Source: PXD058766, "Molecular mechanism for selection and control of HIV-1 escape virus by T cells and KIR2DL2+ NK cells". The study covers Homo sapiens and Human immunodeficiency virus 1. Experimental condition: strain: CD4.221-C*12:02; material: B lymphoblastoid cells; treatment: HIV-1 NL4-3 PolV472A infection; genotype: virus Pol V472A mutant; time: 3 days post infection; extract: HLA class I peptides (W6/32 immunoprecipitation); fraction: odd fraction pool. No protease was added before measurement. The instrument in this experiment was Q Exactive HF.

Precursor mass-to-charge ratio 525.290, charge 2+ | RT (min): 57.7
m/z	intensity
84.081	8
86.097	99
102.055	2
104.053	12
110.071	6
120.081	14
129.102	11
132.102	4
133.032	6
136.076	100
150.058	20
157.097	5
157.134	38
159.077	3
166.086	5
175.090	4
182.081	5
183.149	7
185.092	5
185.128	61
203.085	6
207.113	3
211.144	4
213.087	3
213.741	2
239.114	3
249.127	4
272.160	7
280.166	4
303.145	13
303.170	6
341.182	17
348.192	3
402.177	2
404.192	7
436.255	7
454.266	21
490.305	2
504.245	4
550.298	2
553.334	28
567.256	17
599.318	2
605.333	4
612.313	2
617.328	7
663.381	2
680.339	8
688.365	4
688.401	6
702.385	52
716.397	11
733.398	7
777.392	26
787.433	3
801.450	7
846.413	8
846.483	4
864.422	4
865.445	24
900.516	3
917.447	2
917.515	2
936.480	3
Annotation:
84.081: K-NH3 immonium
86.097: L/I immonium
104.053: M immonium
136.076: Y immonium
150.058: y1
157.134: a2
185.092: internal PD-CO
185.128: b2
213.087: internal PD
249.127: y2
303.170: y5 2+
341.182: internal PDK
348.192: b3
454.266: internal PDKL
490.305: y4
504.245: internal YPDK
553.334: internal PDKLV
605.333: y5
688.365: b6
702.385: y6
801.450: b7
865.445: y7
900.516: b8
936.480: y8
Candidates, best first:
1. LAYPDKLVM, probability 99%
Chemical formula: C49H80N10O13S
Calculated monoisotopic mass: 1048.5627 Da
Intensity explained: 68%
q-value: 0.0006
Organism: Homo sapiens
Order taken from the database: none
Apparently also in the isolation window: LASPIYTHF, charge 2, m/z 524.78; its peaks: y1 166.086, b3 272.160, y2 303.145, y3 404.192, y4 567.256, y5 680.339, y6 777.392, y7 864.422